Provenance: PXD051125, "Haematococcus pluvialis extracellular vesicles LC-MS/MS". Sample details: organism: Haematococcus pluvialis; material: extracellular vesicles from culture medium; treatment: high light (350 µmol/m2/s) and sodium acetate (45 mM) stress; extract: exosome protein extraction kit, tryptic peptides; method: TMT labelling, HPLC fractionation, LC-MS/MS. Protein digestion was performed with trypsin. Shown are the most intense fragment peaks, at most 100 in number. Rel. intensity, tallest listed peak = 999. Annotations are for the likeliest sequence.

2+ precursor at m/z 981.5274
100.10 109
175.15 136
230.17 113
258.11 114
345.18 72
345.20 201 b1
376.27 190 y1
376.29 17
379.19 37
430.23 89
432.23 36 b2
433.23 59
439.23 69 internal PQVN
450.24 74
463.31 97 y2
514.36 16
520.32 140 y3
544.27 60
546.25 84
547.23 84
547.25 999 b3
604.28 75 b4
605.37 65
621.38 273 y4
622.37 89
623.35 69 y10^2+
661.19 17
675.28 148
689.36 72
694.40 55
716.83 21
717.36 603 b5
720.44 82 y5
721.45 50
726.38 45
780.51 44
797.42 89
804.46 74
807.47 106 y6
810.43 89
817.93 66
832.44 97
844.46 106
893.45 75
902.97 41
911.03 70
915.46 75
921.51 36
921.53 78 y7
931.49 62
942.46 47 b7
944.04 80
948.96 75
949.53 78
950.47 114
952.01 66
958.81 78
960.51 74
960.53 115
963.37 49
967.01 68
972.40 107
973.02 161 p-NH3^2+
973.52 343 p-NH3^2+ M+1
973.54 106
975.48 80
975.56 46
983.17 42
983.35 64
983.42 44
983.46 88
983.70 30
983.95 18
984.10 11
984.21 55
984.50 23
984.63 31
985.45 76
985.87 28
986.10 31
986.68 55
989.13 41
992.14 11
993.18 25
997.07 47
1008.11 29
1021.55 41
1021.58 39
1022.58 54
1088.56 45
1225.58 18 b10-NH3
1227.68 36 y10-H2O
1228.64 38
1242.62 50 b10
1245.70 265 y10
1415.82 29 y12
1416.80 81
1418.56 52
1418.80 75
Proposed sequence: (tmt)-DSN(deam)GIPQVNSVTGSK(tmt)
Confidence: 99%
Monoisotopic mass: 1961.0471 Da; Precursor mass error: -3.5 ppm; Bonds covered: 13 of 14; Protein: Ribosomal_S13_N domain-containing protein (HaLaN_30603, A0A6A0AF72)